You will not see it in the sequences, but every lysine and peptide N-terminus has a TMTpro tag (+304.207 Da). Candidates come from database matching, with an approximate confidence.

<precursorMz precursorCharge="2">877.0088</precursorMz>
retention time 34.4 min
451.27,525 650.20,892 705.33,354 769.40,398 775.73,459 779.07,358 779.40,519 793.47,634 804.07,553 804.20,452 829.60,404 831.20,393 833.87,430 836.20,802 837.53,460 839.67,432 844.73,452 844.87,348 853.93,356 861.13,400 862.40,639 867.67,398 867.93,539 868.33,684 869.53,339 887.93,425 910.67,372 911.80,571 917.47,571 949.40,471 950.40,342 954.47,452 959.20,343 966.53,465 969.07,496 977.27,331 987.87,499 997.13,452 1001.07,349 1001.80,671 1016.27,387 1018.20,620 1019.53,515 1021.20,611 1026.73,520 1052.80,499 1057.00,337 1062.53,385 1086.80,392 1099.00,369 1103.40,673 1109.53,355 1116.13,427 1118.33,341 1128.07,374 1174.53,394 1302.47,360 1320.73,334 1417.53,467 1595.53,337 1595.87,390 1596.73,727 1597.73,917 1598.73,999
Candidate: QSANVLGEAQK
Posterior probability: 0.99
Modified residues: only the fixed ones
Theoretical neutral mass: 1752.0027 Da
Precursor mass error: +0.2 ppm
Cleavages seen: 8 of 10
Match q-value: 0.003
Protein match: Immunoglobulin G-binding protein A (spa, P38507)
Residues: 74-84
Specificity: one end was not made by the enzyme
Residues the ladder does not order: S2-N4
Peak assignments: [(650.20, "y3"), (836.20, "y5"), (1103.40, "b8"), (917.47, "b6"), (867.93, "parent-H2O^2"), (451.27, "y1"), (779.40, "y4"), (949.40, "y6"), (804.20, "b5"), (1174.53, "b9"), (1302.47, "b10"), (705.33, "b4"), (950.40, "y6 13C"), (1320.73, "y10")]

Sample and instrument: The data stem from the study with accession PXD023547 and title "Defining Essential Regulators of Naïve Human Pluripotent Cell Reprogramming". The sample is from Homo sapiens. The sample: material: pluripotent stem cell chromatin; extract: anti-PCGF3+5 chromatin immunoprecipitation (RIME). The protease here was trypsin. MS instrument: Orbitrap Fusion Lumos | fragmentation: CID. MS2 resolution: low (0.5 m/z tolerance).